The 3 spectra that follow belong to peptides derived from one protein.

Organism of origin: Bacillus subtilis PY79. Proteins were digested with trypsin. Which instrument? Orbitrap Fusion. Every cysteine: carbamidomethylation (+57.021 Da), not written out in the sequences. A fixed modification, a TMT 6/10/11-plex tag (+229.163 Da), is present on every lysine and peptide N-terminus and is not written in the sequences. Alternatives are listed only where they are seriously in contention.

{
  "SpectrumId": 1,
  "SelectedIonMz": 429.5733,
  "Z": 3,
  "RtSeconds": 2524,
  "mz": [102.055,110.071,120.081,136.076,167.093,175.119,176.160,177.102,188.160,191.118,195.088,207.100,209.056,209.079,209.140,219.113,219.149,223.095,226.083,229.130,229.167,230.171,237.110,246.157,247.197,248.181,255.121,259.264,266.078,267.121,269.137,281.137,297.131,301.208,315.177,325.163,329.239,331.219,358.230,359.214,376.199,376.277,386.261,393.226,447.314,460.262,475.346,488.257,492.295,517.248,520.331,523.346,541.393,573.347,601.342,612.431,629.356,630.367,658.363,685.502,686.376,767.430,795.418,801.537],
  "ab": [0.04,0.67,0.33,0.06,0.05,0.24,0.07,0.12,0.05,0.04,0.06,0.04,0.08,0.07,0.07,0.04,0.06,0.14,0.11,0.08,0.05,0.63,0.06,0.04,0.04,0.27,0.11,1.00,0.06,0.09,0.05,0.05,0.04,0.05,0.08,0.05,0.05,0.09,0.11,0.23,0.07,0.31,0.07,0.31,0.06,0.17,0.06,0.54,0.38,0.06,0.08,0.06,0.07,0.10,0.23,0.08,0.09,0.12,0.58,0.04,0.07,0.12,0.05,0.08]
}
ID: EELGHVFAR, 99%
Interpreted peaks: 102.06 [immonium E], 110.07 [immonium H], 120.08 [immonium F], 167.09 [int. GH-CO], 175.12 [y1], 191.12 [int. FA-CO], 195.09 [int. GH], 219.11 [int. FA], 229.13 [y2-NH3], 230.17 [whole tag], 246.16 [y2], 315.18 [y5²⁺], 331.22 [a1], 359.21 [b1], 376.20 [y3-NH3], 393.23 [y3], 460.26 [a2], 488.26 [b2], 492.30 [y4], 573.35 [a3], 601.34 [b3], 629.36 [y5], 630.37 [a4], 658.36 [b4], 686.38 [y6], 767.43 [a5], 795.42 [b5]

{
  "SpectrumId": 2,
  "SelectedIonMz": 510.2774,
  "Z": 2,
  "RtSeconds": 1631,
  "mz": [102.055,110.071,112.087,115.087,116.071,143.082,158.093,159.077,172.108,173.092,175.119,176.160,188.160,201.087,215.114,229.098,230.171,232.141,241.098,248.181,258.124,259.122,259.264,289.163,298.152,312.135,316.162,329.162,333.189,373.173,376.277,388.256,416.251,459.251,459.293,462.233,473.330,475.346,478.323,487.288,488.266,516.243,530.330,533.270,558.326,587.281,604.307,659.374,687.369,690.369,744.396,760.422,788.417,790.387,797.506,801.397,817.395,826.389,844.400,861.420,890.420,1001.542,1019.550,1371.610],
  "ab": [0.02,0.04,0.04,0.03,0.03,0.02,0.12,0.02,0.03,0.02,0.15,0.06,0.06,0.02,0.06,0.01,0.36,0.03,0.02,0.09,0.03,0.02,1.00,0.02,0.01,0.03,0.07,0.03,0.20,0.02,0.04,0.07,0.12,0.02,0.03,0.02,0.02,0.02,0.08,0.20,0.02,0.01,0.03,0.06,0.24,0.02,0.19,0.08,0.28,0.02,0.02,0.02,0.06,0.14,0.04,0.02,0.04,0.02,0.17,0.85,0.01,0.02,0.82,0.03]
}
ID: WAAETGR, 99%
Interpreted peaks: 102.06 [immonium E], 112.09 [immonium R-NH3], 158.09 [y1-NH3], 175.12 [y1], 215.11 [y2-NH3], 230.17 [whole tag], 232.14 [y2], 316.16 [y3-NH3], 333.19 [y3], 373.17 [int. AAET], 388.26 [a1], 416.25 [b1], 459.29 [a2], 462.23 [y4], 487.29 [b2], 516.24 [y5-NH3], 530.33 [a3], 533.27 [y5], 558.33 [b3], 587.28 [y6-NH3], 604.31 [y6], 659.37 [a4], 687.37 [b4], 760.42 [a5], 788.42 [b5], 1019.55 [parent]

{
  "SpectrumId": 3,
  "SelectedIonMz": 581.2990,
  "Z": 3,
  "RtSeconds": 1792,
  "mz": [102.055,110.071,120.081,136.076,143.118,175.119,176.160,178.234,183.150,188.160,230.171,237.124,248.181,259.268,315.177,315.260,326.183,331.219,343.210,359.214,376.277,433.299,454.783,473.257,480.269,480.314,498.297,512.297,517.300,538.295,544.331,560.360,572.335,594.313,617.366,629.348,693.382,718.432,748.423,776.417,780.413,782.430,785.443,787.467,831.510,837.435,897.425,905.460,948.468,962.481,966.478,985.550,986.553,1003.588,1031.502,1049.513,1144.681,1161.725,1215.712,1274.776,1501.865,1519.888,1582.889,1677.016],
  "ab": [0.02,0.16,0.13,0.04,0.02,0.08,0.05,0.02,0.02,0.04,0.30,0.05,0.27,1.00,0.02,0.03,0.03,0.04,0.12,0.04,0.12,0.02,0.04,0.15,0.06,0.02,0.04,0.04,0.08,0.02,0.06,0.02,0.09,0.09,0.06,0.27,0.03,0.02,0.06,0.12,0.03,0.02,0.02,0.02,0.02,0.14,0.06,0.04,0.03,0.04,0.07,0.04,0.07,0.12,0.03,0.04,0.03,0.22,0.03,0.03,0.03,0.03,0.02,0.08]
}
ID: ENVGFEGSVNHPAR, 99%
Interpreted peaks: 102.06 [immonium E], 110.07 [immonium H], 120.08 [immonium F], 175.12 [y1], 230.17 [whole tag], 326.18 [y3-NH3], 331.22 [a1], 343.21 [y3], 359.21 [b1], 473.26 [b2], 480.27 [y4], 544.33 [a3], 594.31 [y5], 629.35 [b4], 693.38 [y6], 748.42 [a5], 776.42 [b5], 780.41 [y7], 837.44 [y8], 905.46 [b6], 948.47 [y9-H2O], 962.48 [b7], 966.48 [y9], 1031.50 [b8-H2O], 1049.51 [b8]

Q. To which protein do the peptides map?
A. Galactose-1-phosphate uridylyltransferase (galT, P39575).

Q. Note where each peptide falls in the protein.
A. WAAETGR (65-71), ENVGFEGSVNHPAR (183-196), EELGHVFAR (470-478).

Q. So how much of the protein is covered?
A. In residues: 30 of 513, or 6%.